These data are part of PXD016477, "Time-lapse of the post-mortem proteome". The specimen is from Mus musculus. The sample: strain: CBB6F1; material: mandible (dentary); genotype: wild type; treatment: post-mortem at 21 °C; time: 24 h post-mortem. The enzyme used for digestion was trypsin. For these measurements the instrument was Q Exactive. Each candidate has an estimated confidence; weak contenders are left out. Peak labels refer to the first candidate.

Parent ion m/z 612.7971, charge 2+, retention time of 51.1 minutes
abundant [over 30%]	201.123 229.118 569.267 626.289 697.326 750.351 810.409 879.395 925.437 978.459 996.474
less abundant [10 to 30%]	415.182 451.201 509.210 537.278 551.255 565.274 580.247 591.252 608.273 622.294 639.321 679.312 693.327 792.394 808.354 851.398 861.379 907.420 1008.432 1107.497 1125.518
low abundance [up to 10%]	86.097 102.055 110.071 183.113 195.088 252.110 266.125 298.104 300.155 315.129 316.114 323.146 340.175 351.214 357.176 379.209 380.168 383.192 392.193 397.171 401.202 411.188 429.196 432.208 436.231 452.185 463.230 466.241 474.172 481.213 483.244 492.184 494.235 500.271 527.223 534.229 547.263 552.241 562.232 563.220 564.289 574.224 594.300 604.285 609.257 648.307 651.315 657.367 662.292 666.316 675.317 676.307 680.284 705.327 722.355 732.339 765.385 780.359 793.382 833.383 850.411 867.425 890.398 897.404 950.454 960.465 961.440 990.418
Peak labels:
432.208 y4
569.267 y5
626.289 y6
697.326 y7
810.409 y8
925.437 y9
996.474 y10
1125.518 y11
229.118 b2
300.155 b3
415.182 b4
793.382 b8
850.411 b9
978.459 b10
1107.497 b11
357.176 y3-H2O
551.255 y5-H2O
552.241 y5-NH3
608.273 y6-H2O
609.257 y6-NH3
679.312 y7-H2O
792.394 y8-H2O
907.420 y9-H2O
397.171 b4-H2O
961.440 b10-NH3
201.123 a2
765.385 a8
604.285 parent-NH3^2
195.088 int. GH
252.110 int. GHG
266.125 int. AGH
298.104 int. EAD-H2O
315.129 int. GQE
316.114 int. EAD
323.146 int. HGQ
379.209 int. LAGH
380.168 int. GHGQ
429.196 int. EADL
86.097 imm(L/I)
102.055 imm(E)
110.071 imm(H)
Top hit: VEADLAGHGQEV, 0.80; alternatively VEADIAGHGQEV, 0.20
The sequence fits with Ile and with Leu.